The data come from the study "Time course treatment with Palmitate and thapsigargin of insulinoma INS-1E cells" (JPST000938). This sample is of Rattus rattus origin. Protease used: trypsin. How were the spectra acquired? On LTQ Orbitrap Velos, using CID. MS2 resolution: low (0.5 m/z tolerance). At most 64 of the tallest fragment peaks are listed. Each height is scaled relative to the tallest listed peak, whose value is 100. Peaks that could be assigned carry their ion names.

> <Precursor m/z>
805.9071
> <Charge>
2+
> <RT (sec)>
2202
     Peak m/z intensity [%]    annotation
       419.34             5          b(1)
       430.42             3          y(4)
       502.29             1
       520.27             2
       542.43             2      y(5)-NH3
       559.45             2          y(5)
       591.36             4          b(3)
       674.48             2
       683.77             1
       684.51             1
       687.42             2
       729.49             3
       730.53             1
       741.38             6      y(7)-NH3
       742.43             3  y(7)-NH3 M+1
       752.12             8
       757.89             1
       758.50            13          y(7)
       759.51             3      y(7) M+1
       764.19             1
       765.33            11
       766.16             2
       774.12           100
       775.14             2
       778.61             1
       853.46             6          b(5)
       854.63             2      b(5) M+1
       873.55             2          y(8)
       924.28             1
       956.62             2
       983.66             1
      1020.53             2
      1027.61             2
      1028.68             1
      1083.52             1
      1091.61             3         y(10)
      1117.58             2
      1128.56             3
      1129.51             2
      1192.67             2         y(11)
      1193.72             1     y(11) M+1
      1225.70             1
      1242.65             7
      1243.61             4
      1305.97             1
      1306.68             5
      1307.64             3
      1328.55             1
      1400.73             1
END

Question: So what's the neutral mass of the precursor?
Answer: Neutral mass = 2 × (m/z − 1.00728) = 1609.800 Da.

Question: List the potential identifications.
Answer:
#1 [iTRAQ8plex]-NTAM[Oxidation]DAQEALAR: 0.99